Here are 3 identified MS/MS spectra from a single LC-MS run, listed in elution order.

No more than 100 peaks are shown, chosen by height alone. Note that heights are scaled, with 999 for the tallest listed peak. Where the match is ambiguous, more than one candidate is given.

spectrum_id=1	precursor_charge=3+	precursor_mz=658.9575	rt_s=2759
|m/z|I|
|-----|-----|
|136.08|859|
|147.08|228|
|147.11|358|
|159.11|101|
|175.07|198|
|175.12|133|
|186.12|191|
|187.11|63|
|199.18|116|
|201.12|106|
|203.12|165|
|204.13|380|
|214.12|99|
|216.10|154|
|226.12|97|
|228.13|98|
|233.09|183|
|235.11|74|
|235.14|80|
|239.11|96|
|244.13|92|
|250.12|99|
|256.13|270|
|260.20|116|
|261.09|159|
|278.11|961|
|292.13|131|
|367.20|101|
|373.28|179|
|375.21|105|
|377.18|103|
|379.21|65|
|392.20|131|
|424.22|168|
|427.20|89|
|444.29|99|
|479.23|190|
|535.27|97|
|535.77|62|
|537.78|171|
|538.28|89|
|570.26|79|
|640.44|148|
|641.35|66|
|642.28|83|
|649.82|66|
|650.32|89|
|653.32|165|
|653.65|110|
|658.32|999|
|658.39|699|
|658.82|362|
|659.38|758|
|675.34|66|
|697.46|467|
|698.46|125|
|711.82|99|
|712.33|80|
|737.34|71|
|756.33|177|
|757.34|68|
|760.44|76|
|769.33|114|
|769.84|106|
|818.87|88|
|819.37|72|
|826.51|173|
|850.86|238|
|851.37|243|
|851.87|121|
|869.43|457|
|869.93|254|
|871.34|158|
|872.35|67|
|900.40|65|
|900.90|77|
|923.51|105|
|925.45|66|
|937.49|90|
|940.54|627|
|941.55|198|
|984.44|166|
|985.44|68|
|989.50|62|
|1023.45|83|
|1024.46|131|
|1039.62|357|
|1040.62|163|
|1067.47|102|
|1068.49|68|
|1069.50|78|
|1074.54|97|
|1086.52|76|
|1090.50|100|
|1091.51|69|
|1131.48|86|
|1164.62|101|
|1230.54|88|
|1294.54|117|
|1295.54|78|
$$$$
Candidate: SSVYDKYM(+15.99)LDNYSGMGK with an M+1 precursor
P(correct): 0.99
Annotated peaks:
- 136.08: imm(Y)
- 204.13: y2
- 147.11: y1
- 256.13: b3-H2O
- 851.37: y14++ M+1
- 850.86: y14++
- 147.08: a2
- 175.07: b2
- 186.12: y2-H2O
- 479.23: y5
- 756.33: y7
- 984.44: y9
- 392.20: y4
- 851.87: y14++ M+2
- 1294.54: y11
- 769.33: y13++
- 769.84: y13++ M+1
- 1067.47: y10-CH4SO
- 711.82: y12++
- 818.87: y14-CH4SO++
- 1230.54: y11-CH4SO
- 1131.48: y10
- 570.26: internal YDKY
- 1069.50: y10-CH4SO M+2
- 1295.54: y11 M+1
- 819.37: y14-CH4SO++ M+1
- 737.34: y13-CH4SO++
- 1068.49: y10-CH4SO M+1
- 757.34: y7 M+1
- 900.40: y15++
- 187.11: y2-NH3

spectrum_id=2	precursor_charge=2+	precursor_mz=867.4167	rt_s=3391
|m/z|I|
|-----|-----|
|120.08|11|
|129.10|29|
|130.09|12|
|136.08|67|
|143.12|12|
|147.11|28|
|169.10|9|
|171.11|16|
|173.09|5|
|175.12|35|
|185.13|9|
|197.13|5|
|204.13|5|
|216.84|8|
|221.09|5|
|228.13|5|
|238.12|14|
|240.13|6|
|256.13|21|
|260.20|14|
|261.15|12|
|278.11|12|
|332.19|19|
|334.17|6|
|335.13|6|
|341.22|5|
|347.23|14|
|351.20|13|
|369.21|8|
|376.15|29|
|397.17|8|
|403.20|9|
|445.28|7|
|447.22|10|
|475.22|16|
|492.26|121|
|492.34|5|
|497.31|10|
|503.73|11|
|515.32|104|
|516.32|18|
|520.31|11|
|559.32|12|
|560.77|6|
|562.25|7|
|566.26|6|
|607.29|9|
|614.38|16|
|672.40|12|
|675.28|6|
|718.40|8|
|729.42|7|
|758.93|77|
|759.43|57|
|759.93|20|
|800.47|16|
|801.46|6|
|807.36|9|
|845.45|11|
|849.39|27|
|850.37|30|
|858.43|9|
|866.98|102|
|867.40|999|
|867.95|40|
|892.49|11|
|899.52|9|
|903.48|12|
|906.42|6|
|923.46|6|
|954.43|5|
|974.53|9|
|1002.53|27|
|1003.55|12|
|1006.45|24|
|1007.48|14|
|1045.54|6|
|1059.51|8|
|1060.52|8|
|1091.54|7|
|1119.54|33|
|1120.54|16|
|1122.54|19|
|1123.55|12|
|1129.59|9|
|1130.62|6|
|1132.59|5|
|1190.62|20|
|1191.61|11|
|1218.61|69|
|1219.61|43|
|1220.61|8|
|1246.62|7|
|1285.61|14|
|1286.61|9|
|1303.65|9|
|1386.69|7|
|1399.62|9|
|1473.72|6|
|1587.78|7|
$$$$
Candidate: LGYNYDN(+0.98)GYLNIANK with an M+1 precursor
P(correct): 0.90
Annotated peaks:
- 136.08: imm(Y)
- 129.10: y1-H2O
- 147.11: y1
- 332.19: y3
- 1122.54: y10
- 171.11: b2
- 1285.61: y11
- 143.12: a2
- 672.40: y6
- 559.32: y5
- 1123.55: y10 M+1
- 130.09: y1-NH3
- 261.15: y2
- 892.49: y8
- 1286.61: y11 M+1
- 445.28: y4
- 334.17: b3

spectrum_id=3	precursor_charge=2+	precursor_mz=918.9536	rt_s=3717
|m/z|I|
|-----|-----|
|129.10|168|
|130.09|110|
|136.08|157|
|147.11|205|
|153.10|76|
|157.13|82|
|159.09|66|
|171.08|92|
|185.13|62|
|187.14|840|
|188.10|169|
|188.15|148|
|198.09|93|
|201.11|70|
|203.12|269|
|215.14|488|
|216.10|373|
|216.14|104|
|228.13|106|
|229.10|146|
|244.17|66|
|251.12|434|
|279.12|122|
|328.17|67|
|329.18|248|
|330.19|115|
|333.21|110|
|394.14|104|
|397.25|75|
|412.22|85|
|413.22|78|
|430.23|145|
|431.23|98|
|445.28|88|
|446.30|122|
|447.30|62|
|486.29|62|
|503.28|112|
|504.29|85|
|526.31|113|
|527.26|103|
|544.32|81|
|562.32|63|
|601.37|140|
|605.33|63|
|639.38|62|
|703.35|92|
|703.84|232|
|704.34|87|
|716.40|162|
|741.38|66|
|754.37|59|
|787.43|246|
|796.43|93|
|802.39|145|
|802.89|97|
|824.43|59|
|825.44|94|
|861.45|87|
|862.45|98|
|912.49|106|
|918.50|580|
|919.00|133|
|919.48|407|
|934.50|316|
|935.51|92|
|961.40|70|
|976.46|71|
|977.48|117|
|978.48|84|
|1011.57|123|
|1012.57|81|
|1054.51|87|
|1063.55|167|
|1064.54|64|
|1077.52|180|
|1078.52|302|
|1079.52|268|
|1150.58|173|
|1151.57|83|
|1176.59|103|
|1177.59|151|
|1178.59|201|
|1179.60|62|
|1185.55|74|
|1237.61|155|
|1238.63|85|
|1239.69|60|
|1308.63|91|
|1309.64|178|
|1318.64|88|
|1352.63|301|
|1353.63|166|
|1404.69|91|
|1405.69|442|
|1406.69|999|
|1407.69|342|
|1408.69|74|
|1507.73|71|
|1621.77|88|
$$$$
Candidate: TINTPMVTDNWDLSVK with an M+3 precursor
P(correct): 0.90
Annotated peaks:
- 1406.69: y12 M+2
- 187.14: a2
- 215.14: b2
- 1405.69: y12 M+1
- 1407.69: y12 M+3
- 1078.52: y9 M+1
- 1079.52: y9 M+2
- 329.18: b3
- 147.11: y1
- 1178.59: y10 M+2
- 1077.52: y9
- 129.10: y1-H2O
- 1177.59: y10 M+1
- 188.15: a2 M+1
- 430.23: b4
- 446.30: y4
- 330.19: b3 M+1
- 333.21: y3
- 130.09: y1-NH3
- 216.14: b2 M+1
- 1176.59: y10
- 862.45: y7 M+1
- 1404.69: y12
- 861.45: y7
- 412.22: b4-H2O
- 976.46: y8
- 328.17: internal PMV
- 159.09: imm(W)
- 1179.60: y10 M+3
- 447.30: y4 M+1

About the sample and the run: The sample under study is from Maribacter sp. MAR_2009_72. Sample details: strain: MAR_2009_72 (DSM 29384); material: cells; medium: HaHa_100V with 0.3 g/L casamino acids; treatment: galactose; dose: 2 g/L; time: harvest at OD600 0.25. The enzyme used for digestion was trypsin. The instrument in this experiment was Q Exactive HF; ions were fragmented by HCD.